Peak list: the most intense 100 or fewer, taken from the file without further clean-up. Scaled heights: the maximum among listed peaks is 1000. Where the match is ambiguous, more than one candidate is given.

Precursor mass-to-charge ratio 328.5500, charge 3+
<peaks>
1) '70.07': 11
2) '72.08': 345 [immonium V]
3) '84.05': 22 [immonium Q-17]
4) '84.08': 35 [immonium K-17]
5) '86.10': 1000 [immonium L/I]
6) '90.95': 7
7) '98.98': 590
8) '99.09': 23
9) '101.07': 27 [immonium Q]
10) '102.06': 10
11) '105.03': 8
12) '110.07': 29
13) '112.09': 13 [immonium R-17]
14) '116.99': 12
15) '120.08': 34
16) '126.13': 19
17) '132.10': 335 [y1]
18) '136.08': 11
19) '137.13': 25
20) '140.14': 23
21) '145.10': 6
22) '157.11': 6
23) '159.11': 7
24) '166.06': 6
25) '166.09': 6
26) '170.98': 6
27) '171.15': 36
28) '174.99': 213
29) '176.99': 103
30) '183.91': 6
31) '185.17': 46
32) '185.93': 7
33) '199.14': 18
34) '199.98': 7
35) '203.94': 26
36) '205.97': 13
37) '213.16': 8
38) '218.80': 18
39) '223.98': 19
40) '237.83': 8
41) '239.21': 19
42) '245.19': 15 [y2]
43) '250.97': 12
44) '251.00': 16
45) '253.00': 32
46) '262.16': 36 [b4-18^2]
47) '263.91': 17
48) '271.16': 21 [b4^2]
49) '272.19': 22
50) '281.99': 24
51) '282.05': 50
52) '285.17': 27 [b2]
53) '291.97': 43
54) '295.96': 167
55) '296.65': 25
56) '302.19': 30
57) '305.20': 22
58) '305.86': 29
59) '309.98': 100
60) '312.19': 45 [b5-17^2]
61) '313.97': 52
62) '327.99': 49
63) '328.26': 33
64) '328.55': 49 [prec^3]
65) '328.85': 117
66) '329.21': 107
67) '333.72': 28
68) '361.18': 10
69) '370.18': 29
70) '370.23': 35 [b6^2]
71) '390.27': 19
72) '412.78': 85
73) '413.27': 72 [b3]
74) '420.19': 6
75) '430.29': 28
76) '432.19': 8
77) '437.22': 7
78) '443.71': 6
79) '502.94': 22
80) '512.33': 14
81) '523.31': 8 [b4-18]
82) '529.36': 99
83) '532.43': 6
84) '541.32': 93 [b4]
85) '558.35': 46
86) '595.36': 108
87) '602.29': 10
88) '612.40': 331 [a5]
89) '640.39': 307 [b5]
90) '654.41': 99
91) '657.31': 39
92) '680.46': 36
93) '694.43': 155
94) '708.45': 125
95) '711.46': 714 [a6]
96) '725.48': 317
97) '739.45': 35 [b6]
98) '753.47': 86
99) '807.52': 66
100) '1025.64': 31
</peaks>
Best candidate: RQKQVVIL
Chance of being right: 99%
Molecular formula: C44H82N14O11
Calculated mass: 982.6287 Da
Mass error: -0.6 ppm
Bonds covered: 6 of 7
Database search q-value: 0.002
Neutral mass: 982.628 Da
Stretches of unproven order: R1-Q2

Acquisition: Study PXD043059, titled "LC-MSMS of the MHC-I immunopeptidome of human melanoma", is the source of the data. The sample material stems from Homo sapiens. Sample conditions: extract: MHC class I immunoprecipitated peptides. The experiment did not involve protease digestion of the sample. The mass spectrometer used for acquisition was orbitrap.